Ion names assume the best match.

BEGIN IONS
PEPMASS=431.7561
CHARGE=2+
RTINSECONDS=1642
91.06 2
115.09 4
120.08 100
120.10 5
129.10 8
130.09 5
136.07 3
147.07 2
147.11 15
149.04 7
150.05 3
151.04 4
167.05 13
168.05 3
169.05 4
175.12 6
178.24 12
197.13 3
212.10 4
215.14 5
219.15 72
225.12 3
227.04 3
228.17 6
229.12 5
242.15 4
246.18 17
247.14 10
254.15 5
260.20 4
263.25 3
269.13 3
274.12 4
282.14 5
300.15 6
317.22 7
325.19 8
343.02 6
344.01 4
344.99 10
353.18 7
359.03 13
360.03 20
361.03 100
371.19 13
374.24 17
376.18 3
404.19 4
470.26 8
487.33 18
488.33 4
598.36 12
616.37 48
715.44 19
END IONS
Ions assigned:
147.11 y1
246.18 y2
317.22 y3
374.24 y4
487.33 y5
616.37 y6
715.44 y7
247.14 b2
129.10 y1-H2O
130.09 y1-NH3
598.36 y6-H2O
219.15 a2
229.12 int VE
242.15 int LGA
282.14 int ELG-H2O
300.15 int ELG
371.19 int ELGA
120.08 imm F
Shortlist:
- FVELGAVK (firm, 99%)
Molecular formula: C41H67N9O11 | Monoisotopic mass: 861.4960 Da | Bond coverage: 7 of 7 | Protein match: Phycobiliprotein ApcE (apcE, M9PS01)

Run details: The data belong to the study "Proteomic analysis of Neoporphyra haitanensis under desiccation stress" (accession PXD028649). Derived from Pyropia haitanensis. The study asks how the intertidal red alga Neoporphyra haitanensis responds at the protein level to desiccation and rehydration cycling. Thalli were air-dried to set relative water contents and then rehydrated. These runs compare fully hydrated thalli with thalli dried to 5% relative water content, using label-free proteomics. Conditions of this sample: material: thalli; treatment: desiccation to 5% relative water content. Cleaved with trypsin. Instrument: Orbitrap Fusion Lumos; fragmentation: HCD.